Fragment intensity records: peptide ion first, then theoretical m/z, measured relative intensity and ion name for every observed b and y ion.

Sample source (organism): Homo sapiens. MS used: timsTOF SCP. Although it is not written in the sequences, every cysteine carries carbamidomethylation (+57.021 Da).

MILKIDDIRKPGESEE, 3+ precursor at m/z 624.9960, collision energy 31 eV
245.1318 75 b2
358.2159 70 b3
364.1350 67 y3
486.3109 12 b4
522.7697 100 y9 2+
580.2831 34 y10 2+
599.3949 10 b5
613.8681 68 b10 2+
637.7966 53 y11 2+
647.2519 50 y6
690.9052 77 b12 2+
694.3386 40 y12 2+
714.4219 29 b6
755.4265 55 b13 2+
758.3861 70 y13 2+
775.3469 57 y7
798.9425 38 b14 2+
814.9282 48 y14 2+
829.4488 74 b7
863.4638 67 b15 2+
871.4702 46 y15 2+
931.4479 79 y8
1044.5320 21 y9
1159.5590 51 y10
1274.5859 24 y11

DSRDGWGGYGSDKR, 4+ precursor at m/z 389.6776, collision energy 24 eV
266.1115 48 b5 2+
281.6508 11 y5 2+
303.2139 79 y2
359.1512 38 b6 2+
359.1674 39 b3
363.1825 100 y6 2+
391.6932 27 y7 2+
418.2408 59 y3
420.2039 40 y8 2+
474.1943 17 b4
505.2729 33 y4
531.2158 14 b5
562.2944 12 y5
725.3577 30 y6
782.3792 16 y7
839.4006 19 y8

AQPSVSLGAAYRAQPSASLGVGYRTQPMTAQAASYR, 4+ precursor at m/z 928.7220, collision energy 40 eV
297.1557 100 b3
384.1878 25 b4
425.2143 43 y3
483.2562 40 b5
567.2885 22 y5
601.3198 41 b12 2+
683.3723 22 b7
811.4308 17 b9
822.4016 43 y14 2+
828.4286 48 b17 2+
850.9123 38 y15 2+
867.4319 38 y8
928.4867 78 b19 2+
928.9572 76 y17 2+
1029.0153 41 y19 2+
1201.6324 9 b12

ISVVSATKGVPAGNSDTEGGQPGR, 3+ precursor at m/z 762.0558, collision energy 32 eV
300.1918 12 b3
329.1932 18 y3
399.2602 19 b4
401.1961 10 y8 2+
457.2518 7 y4
471.7846 27 b10 2+
486.2922 16 b5
502.2256 29 y10 2+
514.2732 18 y5
520.3110 25 b11 2+
557.3293 18 b6
559.2471 22 y11 2+
571.2947 65 y6
623.2764 17 y13 2+
641.3617 18 b14 2+
671.8027 100 y14 2+
684.8777 14 b15 2+
700.3373 3 y7
742.3912 23 b16 2+
792.9150 14 b17 2+
801.3849 16 y8
813.8951 9 y17 2+
843.4935 8 b9
864.4190 37 y18 2+
885.9471 22 b19 2+
899.9376 19 y19 2+
914.4578 21 b20 2+
916.4119 17 y9
942.5618 14 b10
943.4536 8 y20 2+
992.9878 39 y21 2+
1003.4439 10 y10
1042.5220 12 y22 2+
1174.5083 7 y12
1342.5981 12 y14